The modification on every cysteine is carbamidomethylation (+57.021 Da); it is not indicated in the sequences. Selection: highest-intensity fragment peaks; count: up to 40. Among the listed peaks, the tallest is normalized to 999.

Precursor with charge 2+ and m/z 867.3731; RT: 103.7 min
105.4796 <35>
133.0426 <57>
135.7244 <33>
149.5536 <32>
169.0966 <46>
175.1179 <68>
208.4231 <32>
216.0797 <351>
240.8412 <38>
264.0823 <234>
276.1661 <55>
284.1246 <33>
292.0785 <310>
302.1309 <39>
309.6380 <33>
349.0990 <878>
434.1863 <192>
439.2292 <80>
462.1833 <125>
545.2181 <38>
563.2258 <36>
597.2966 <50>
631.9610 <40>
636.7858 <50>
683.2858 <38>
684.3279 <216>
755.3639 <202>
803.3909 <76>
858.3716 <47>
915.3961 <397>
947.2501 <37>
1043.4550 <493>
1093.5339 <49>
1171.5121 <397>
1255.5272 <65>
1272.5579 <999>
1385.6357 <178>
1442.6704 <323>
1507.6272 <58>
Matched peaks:
- 175.1179: y1
- 276.1661: y2
- 439.2292: y3
- 597.2966: y5
- 684.3279: y6
- 755.3639: y7
- 915.3961: y8
- 1043.4550: y9
- 1171.5121: y10
- 1272.5579: y11
- 636.7858: y11 2+
- 1385.6357: y12
- 1442.6704: y13
- 292.0785: b2
- 349.0990: b3
- 462.1833: b4
- 563.2258: b5
- 1255.5272: y11-NH3
- 545.2181: b5-H2O
- 133.0426: a1
- 264.0823: a2
- 434.1863: a4
- 858.3716: p-H2O 2+
ID: CMGITQQCASSAYTR [99%]
Elemental formula: C68H112N22O25S3
Error: -0.8 ppm
Intensity explained: 85%
Protein match: Basement membrane-specific heparan sulfate proteoglycan core protein (HSPG2, P98160)
Taxon: Homo sapiens
Order taken from the database: C1-M2, S11-A12

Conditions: Organism of origin: Homo sapiens. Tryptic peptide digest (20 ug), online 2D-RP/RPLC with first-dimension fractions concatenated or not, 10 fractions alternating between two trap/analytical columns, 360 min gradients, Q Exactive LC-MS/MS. Conditions of this sample: fraction: 02. The experiment used HCD for fragmentation.